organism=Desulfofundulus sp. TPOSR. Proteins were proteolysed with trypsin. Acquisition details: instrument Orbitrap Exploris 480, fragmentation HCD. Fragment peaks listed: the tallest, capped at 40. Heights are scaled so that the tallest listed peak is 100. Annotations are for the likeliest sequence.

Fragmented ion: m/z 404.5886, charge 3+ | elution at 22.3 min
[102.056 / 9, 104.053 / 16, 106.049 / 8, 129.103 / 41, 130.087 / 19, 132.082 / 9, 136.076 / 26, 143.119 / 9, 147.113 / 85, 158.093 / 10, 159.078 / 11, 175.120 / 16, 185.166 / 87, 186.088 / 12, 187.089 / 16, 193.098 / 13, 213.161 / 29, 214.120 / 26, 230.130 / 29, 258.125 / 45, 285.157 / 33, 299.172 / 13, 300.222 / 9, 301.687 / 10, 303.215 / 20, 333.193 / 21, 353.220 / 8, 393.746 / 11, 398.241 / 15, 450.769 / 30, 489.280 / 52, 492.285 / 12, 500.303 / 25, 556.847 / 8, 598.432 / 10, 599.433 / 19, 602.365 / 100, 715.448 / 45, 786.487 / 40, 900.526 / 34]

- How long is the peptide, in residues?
  A total of 11 residues.

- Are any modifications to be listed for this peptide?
  No.

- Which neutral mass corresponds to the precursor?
  It is 1210.744 Da, since (m/z − 1.00728) × 3 gives that value.

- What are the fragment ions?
  102.056 imm E; 158.093 y1-NH3; 175.120 y1; 185.166 a2; 186.088 int. NA; 213.161 b2; 214.120 int. VN; 285.157 int. VNA; 299.172 int. NAI; 301.687 y5²⁺; 303.215 y2; 393.746 y7²⁺; 398.241 int. LVNA; 450.769 y8²⁺; 489.280 y4; 500.303 y9²⁺; 556.847 y10²⁺; 602.365 y5; 715.448 y6; 786.487 y7; 900.526 y8

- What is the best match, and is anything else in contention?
  VLVNAIIGEKR (confidence 0.99)

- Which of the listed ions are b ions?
  b2.

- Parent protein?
  sulfate adenylyltransferase (SAMN02745219_03055, A0A1M6L4S9, Desulfofundulus thermosubterraneus), residues 226 to 236.

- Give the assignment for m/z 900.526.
  m/z: 900.526 | Ion: y8 | Description: the last 8 residues (NAIIGEKR), charge 1+

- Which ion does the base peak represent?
  m/z 602.365 is labelled y5, which refers to the last 5 residues (IGEKR), charge 1+.